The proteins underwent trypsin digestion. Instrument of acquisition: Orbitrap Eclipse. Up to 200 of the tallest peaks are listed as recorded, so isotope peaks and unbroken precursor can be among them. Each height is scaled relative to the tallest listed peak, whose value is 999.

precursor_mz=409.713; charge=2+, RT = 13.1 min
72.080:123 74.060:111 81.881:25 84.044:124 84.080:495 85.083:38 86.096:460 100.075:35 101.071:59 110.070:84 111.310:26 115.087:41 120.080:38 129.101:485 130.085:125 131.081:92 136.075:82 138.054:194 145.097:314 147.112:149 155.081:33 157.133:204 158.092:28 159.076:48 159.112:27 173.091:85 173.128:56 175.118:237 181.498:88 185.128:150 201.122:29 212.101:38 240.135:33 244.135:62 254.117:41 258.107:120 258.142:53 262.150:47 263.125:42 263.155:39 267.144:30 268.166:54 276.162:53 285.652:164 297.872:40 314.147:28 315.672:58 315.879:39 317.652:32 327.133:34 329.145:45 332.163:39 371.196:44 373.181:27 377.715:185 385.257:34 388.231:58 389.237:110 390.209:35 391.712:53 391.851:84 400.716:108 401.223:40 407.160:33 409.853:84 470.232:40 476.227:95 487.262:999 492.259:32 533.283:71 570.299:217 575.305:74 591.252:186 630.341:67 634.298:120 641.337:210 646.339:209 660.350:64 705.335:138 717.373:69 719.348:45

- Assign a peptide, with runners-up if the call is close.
  LAM[Oxidation]PNTR - 99%

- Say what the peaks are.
  y(4) 487.262
immonium L/I 86.096
y(1) 175.118
y(5)-CH4SO 570.299
y(6)-CH4SO 641.337
a(2) 157.133
parent-CH4SO++ 377.715
y(5)-CH4SO++ 285.652
b(2) 185.128
y(6) 705.335
y(5) 634.298
immonium T 74.060
y(4)++ 244.135
b(3)-CH4SO 268.166
y(4)-NH3 470.232
b(3) 332.163
y(3) 390.209
y(5)++ 317.652
y(1)-NH3 158.092
y(3)-NH3 373.181

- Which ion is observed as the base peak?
  The annotation at m/z 487.262 is y(4), which stands for the last 4 residues (PNTR), charge 1+.

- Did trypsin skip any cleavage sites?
  No, none.

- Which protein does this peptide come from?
  ATP-dependent Clp protease proteolytic subunit (KIW84_024125, A0A9D4YKP0, Pisum sativum), residues 182 to 188.